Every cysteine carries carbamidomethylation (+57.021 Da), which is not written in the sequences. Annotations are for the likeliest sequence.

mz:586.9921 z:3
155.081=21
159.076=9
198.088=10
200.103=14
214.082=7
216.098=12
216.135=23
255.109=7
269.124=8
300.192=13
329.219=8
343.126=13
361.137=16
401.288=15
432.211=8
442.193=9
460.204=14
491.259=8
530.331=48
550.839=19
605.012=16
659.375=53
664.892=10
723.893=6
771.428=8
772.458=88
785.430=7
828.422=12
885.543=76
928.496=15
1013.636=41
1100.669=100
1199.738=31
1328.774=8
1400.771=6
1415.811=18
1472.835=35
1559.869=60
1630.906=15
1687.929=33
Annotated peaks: 401.288: y(3), 530.331: y(4), 659.375: y(5), 772.458: y(6), 885.543: y(7), 1013.636: y(8), 1100.669: y(9), 550.839: y(9)^2+, 1199.738: y(10), 1328.774: y(11), 664.892: y(11)^2+, 1415.811: y(12), 1472.835: y(13), 1559.869: y(14), 1630.906: y(15), 1687.929: y(16), 200.103: b(3), 771.428: y(14)-18^2+, 269.124: b(4)-18, 159.076: internal AS, 198.088: internal GAS-18, 216.098: internal GAS, 216.135: internal SK, 329.219: internal SKI, 361.137: internal SGSE
Likeliest peptide: AGASGSEVSKILEERIL
Estimated probability: 99%
Mods: none
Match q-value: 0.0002
Protein's organism: Caenorhabditis elegans
Observed mass: 1757.954 Da
Cleavage: one end was not made by the enzyme

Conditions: The material is from Caenorhabditis elegans. Sample conditions: strain: syp-4::ha(ie29); gfp::cosa-1(meIs8); genotype: HA-tagged SYP-4, GFP-tagged COSA-1; material: meiotic nuclei from germline; time: young adult (48 hours after L1); medium: peptone-enriched nematode growth medium with E. coli OP50; treatment: bait: anti-HA antibody (SYP-4::HA); extract: anti-HA immunoprecipitation, in-gel digestion. Proteolysis: chymotrypsin.